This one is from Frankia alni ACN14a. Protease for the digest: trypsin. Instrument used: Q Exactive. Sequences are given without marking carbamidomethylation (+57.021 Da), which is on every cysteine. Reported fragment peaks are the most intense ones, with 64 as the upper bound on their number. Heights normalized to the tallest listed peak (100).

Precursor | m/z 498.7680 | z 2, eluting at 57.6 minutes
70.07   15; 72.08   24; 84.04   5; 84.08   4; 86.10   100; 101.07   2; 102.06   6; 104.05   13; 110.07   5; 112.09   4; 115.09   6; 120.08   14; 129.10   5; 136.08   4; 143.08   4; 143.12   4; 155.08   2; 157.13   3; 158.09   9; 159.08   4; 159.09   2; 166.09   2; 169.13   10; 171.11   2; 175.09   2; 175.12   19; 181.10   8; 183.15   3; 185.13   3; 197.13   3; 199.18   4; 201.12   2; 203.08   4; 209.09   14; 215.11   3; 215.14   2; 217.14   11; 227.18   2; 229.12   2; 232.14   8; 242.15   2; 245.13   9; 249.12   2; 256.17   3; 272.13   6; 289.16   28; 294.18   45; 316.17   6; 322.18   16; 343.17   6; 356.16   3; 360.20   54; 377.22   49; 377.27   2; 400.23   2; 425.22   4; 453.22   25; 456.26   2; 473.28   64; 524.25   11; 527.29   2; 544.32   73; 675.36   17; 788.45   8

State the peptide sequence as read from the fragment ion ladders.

The precursor has m/z 498.7680 and charge 2+, which gives a neutral mass of 995.521 Da.

Here is the y series, read from the C-terminus and starting from water plus a proton (19.018):
y1 175.12: +156.10 = R
y2 232.14: +57.02 = G
y3 289.16: +57.02 = G
y4 360.20: +71.04 = A
y5 473.28: +113.08 = L/I
y6 544.32: +71.04 = A
y7 675.36: +131.04 = M
y8 788.45: +113.09 = L/I
From the last y ion up to MH+: 208.08 = a gap that may be A + H (this step gives no order)

b series, N-terminal residue first, counted from a proton (1.007):
b2 209.09: +208.08 = a gap that may be A + H (this step gives no order)
b3 322.18: +113.09 = L/I
b4 453.22: +131.04 = M
b5 524.25: +71.03 = A

So far the sequence reads [gap 208.08]LMALAGGR, with masses in place of the unread parts. Read L as L or I.

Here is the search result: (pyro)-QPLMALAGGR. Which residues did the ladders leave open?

The gap of 208.08 is (pyro)-QP, calculated 208.085.
Total: 995.522 Da calculated, 995.521 Da from the precursor.

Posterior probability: 99%
Matched peaks: 70.07 is immonium P; 84.04 is a1; 86.10 is immonium L/I; 101.07 is immonium Q; 104.05 is immonium M; 112.09 is immonium R-NH3; 157.13 is internal-AL-CO; 158.09 is y1-NH3; 175.09 is internal-MA-CO; 175.12 is y1; 181.10 is a2; 185.13 is internal-AL; 203.08 is internal-MA; 209.09 is b2; 215.11 is y2-NH3; 217.14 is internal-LM-CO; 232.14 is y2; 242.15 is internal-LAG; 245.13 is internal-LM; 256.17 is internal-ALA; 272.13 is y3-NH3; 289.16 is y3; 294.18 is a3; 316.17 is internal-LMA; 322.18 is b3; 343.17 is y4-NH3; 360.20 is y4; 425.22 is a4; 453.22 is b4; 456.26 is y5-NH3; 473.28 is y5; 524.25 is b5; 527.29 is y6-NH3; 544.32 is y6; 675.36 is y7; 788.45 is y8